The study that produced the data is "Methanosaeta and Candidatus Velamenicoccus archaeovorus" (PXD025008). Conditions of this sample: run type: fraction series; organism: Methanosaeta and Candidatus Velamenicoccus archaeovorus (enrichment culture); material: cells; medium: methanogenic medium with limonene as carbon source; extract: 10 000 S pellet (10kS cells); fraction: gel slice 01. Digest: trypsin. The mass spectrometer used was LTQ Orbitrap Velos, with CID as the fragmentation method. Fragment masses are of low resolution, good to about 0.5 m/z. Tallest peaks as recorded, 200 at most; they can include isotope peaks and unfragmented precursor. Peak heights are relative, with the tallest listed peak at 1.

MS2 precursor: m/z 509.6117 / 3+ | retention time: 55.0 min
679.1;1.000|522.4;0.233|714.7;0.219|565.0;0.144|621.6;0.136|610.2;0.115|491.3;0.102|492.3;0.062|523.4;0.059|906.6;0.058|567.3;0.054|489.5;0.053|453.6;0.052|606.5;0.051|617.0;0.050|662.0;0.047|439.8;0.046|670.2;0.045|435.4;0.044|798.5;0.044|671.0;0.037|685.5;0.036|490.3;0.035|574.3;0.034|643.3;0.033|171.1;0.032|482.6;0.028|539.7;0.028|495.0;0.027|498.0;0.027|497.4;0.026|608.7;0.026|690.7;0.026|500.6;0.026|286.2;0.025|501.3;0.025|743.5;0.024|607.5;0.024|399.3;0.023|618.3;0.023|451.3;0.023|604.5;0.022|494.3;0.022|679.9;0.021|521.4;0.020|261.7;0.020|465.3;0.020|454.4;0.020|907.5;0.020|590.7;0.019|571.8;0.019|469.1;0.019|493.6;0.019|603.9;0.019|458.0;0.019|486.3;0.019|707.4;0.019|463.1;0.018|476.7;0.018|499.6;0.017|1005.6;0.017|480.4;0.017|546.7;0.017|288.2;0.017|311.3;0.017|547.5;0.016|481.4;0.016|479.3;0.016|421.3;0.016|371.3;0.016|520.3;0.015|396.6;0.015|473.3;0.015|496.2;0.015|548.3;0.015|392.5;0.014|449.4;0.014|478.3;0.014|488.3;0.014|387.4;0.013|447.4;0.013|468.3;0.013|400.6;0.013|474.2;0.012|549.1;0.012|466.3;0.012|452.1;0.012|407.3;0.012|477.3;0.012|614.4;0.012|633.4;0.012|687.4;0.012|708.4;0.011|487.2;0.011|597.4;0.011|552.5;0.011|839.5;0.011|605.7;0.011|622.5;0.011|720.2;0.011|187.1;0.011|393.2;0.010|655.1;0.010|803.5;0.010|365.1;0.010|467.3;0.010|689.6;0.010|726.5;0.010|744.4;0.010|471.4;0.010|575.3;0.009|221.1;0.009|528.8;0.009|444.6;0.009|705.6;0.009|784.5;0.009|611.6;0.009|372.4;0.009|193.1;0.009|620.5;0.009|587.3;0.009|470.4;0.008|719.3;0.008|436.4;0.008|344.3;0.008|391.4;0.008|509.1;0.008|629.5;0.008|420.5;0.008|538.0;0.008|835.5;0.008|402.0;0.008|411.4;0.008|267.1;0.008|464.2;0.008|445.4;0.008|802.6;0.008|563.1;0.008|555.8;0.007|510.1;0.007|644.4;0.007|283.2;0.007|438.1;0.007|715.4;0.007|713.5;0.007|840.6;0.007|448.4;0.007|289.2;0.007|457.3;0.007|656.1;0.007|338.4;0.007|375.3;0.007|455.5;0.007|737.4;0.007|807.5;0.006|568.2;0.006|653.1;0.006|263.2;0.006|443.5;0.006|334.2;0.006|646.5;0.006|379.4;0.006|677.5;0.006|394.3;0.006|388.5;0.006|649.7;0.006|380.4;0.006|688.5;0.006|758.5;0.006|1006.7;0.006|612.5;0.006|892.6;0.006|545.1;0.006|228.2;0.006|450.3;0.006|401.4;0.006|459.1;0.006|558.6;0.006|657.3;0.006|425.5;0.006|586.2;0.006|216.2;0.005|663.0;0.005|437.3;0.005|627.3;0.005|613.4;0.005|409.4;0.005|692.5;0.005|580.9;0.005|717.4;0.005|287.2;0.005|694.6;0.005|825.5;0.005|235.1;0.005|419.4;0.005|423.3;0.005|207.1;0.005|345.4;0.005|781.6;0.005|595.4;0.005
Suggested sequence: VADISKEYVSFLR (high)
Formula: C70H111N17O21
Calculated mass: 1525.8140 Da
Cleavages seen: 9 of 12
Precursor neutral mass: 1525.813 Da
Order taken from the database: K6-E7, F11-R13
Interpreted peaks:
* 171.1 = b2
* 286.2 = b3
* 399.3 = b4
* 435.4 = y3
* 436.4 = y3 iso1
* 521.4 = y8++
* 522.4 = y4
* 523.4 = y4 iso1
* 565.0 = y9++
* 621.6 = y5 or y10++
* 679.1 = y11++
* 714.7 = y12++
* 743.5 = b7
* 744.4 = b7 iso1
* 906.6 = b8
* 907.5 = b8 iso1